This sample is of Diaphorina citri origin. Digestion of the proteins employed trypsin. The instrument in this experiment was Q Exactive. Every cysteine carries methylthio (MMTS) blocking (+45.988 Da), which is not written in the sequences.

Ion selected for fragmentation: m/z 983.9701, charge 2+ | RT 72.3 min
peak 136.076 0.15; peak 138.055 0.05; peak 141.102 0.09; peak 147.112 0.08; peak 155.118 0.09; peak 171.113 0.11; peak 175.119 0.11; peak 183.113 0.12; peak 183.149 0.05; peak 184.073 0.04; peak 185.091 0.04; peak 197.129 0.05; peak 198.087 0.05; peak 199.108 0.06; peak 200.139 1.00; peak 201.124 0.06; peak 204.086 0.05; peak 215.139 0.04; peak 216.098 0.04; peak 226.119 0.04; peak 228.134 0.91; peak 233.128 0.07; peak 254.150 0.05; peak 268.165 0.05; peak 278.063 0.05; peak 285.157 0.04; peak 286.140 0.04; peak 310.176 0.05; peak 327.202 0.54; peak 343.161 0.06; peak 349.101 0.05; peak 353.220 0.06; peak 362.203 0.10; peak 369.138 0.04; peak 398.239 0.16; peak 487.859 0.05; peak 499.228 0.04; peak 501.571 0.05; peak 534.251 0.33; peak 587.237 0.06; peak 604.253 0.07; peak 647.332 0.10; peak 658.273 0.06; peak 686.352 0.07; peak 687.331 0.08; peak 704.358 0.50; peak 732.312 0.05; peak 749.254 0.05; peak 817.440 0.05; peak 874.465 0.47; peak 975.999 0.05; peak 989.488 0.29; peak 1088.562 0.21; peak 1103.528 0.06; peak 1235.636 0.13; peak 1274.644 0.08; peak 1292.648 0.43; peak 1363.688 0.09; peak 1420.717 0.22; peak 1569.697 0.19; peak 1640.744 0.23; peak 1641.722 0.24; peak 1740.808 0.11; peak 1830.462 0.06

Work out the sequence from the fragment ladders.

For the precursor at m/z 983.9701 in charge state 2+, the neutral mass is 1965.926 Da.

Stepping through the y ions from the C-terminus, beginning from water plus a proton (19.018):
y1 147.112: +128.094 = K
y3 362.203: +215.091 = maybe N + T, or Q + S; order not shown
y5 534.251: +172.048 = maybe D + G; order not shown
y6 647.332: +113.081 = L/I
y7 704.358: +57.026 = G
y8 817.440: +113.082 = L/I
y9 874.465: +57.025 = G
y10 989.488: +115.023 = D
y11 1088.562: +99.074 = V
y12 1235.636: +147.074 = F
y13 1292.648: +57.012 = G
y14 1363.688: +71.040 = A
y15 1420.717: +57.029 = G
y16 1569.697: +148.980 = C(+45.99)
y17 1640.744: +71.047 = A
Intact peptide (MH+) less the final y ion: 326.19 = a gap that this step does not resolve

b ions: N-terminus first, starting mass one proton (1.007):
b2 228.134: +227.127 = maybe A + R, or L/I + N, or Q + V; order not shown
b3 327.202: +99.068 = V
b4 398.239: +71.037 = A
b6 604.253: +206.014 = maybe C(+45.99) + G; order not shown
b(n) 732.312: +128.059 = maybe Q, or A + G; order not shown

Result: <gap 227.127>VACGAGFVDGLGL<gap 172.048><gap 215.091>K, incomplete where a mass is shown. L stands for leucine or isoleucine, which have the same mass.

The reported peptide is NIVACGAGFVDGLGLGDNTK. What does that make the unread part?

227.127 = NI (calculated 227.127)
172.048 = GD (calculated 172.048)
215.091 = NT (calculated 215.091)
Whole peptide: calculated 1965.929 Da, measured 1965.926.

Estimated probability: 0.99
Peak identities: 200.139 = a2, 228.134 = b2, 327.202 = b3, 704.358 = y7, 874.465 = y9, 1292.648 = y13, 534.251 = y5, 989.488 = y10, 1640.744 = y17, 1420.717 = y15, 1088.562 = y11, 1569.697 = y16, 398.239 = b4, 1235.636 = y12, 171.113 = internal VA, 362.203 = y3, 647.332 = y6, 1363.688 = y14, 687.331 = y7-NH3, 1274.644 = y13-H2O, 147.112 = y1, 604.253 = b6, 686.352 = y7-H2O, 587.237 = b6-NH3, 658.273 = b7-NH3, 343.161 = internal DGLG, 198.087 = internal NT-H2O, 817.440 = y8, 732.312 = b8, 278.063 = internal ACG, 349.101 = internal ACGA, 310.176 = b3-NH3, 216.098 = internal NT, 286.140 = internal DGL